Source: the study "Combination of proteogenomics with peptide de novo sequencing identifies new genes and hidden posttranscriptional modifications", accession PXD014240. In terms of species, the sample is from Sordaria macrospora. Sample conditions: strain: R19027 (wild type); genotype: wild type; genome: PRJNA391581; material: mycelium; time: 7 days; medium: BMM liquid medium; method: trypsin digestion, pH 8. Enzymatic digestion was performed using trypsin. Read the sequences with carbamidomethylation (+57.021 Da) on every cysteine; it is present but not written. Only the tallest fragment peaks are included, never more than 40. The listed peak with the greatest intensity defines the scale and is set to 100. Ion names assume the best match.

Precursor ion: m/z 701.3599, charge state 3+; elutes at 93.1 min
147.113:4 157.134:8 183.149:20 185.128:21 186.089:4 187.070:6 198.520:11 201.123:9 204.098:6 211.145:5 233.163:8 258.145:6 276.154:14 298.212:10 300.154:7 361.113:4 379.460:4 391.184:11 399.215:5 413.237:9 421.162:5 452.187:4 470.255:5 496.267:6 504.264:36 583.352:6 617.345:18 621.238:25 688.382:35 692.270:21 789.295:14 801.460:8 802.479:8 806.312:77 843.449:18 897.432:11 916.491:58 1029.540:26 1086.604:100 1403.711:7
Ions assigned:
147.113	y1 +K
276.154	y2 +E
391.184	y3 +D
504.264	y4 +L
617.345	y5 +I
688.382	y6 +A
801.460	y7 +I
916.491	y8 +D
1086.604	y10 +GI
421.162	b3 +M[Oxidation]LC
621.238	b5 +EA
692.270	b6 +A
806.312	b7 +N
258.145	y2-H2O
789.295	b7-NH3
157.134	internal IA-CO
183.149	internal PL-CO
185.128	internal IA
186.089	internal AN
211.145	internal PL
298.212	internal IAI
300.154	internal DIA
413.237	internal IDIA
Plausible peptides:
- M[Oxidation]LCEAANPLGIDIAILDEK, probability 0.90
Modified residues: oxidation on M1
Precursor error: +6.8 ppm
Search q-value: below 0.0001
Source protein: Phosphoribosylaminoimidazole carboxylase (SMACR_02914, A0A8S9A0F3)
Position in protein: 28-46
Species: Sordaria macrospora
Order not shown by the fragments: M1-C3, E4-A5, P8-L9, G10-I11